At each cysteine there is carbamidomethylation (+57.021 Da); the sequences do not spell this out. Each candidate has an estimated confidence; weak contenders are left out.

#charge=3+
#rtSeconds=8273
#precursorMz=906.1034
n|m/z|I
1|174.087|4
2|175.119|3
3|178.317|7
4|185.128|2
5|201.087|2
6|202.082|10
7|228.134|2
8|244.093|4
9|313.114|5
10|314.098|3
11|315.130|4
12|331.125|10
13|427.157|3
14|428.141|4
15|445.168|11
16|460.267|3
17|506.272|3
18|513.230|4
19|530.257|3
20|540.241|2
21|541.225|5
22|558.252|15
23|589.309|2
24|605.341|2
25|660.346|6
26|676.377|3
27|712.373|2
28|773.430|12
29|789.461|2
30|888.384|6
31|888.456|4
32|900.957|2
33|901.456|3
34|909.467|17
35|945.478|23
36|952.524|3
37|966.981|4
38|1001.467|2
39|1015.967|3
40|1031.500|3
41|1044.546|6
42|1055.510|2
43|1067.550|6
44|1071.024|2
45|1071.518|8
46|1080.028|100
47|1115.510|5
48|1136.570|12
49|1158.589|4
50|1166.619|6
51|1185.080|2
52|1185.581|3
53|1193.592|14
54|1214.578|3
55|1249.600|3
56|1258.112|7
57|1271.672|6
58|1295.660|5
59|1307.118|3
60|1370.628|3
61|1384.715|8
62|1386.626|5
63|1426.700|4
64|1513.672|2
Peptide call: NSENLPEDQRFDLNVGDIAEVWR (confidence 99%)
Molecular formula: C117H178N34O41 | Theoretical neutral mass: 2715.2889 Da | Explained intensity: 77% | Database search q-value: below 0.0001 | Precursor neutral mass: 2715.288 Da | Residues whose order the peaks leave open: N1-S2, Q9-D12, V21-W22
Peaks accounted for: 175.119: y1, 460.267: y3, 589.309: y4, 660.346: y5, 773.430: y6, 888.456: y7, 945.478: y8, 1044.546: y9, 1158.589: y10, 1271.672: y11, 909.467: y15 2+, 966.981: y16 2+, 1031.500: y17 2+, 1080.028: y18 2+, 1136.570: y19 2+, 1193.592: y20 2+, 1258.112: y21 2+, 202.082: b2, 331.125: b3, 445.168: b4, 558.252: b5, 900.957: y15-NH3 2+, 1071.024: y18-H2O 2+, 1071.518: y18-NH3 2+, 1185.080: y20-NH3 2+, 1249.600: y21-NH3 2+, 313.114: b3-H2O, 314.098: b3-NH3, 427.157: b4-H2O, 428.141: b4-NH3, 540.241: b5-H2O, 541.225: b5-NH3, 174.087: a2, 530.257: a5, 185.128: IA internal, 201.087: AE internal, 244.093: EN internal, 901.456: y15-NH3 2+ M+1, 1185.581: y20-NH3 2+ M+1
Looks chimeric with: GVAGAESIFEQLDEDVEVDHGTIER (3+), giving 228.134: b3, 712.373: y6, 1055.510: y9, 1513.672: y13

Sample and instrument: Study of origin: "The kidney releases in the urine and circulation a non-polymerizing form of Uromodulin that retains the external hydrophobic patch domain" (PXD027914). The sample: organism: Homo sapiens; method: Orbitrap Fusion Lumos, trypsin digest, EThcD. The protein sample was treated with trypsin for digestion. The technique used to fragment the peptides was HCD.